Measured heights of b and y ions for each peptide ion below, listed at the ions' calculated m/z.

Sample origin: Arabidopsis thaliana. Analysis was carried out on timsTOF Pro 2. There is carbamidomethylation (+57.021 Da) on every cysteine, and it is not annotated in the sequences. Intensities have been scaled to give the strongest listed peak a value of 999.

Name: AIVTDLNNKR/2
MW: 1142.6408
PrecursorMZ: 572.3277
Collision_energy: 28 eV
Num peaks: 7
284.197 502 b3
385.245 508 b4
531.300 681 y4
644.384 514 y5
759.411 999 y6
860.458 725 y7
959.527 826 y8

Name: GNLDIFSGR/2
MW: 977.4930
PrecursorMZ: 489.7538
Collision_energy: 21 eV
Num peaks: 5
319.172 302 y3
466.241 242 y4
579.325 999 y5
694.352 265 y6
807.436 316 y7

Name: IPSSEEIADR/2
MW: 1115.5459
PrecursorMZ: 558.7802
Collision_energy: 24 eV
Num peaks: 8
298.176 999 b3
361.183 416 y3
603.310 416 y5
732.352 346 y6
819.384 232 y7
827.415 443 b8
906.416 497 y8
1003.469 400 y9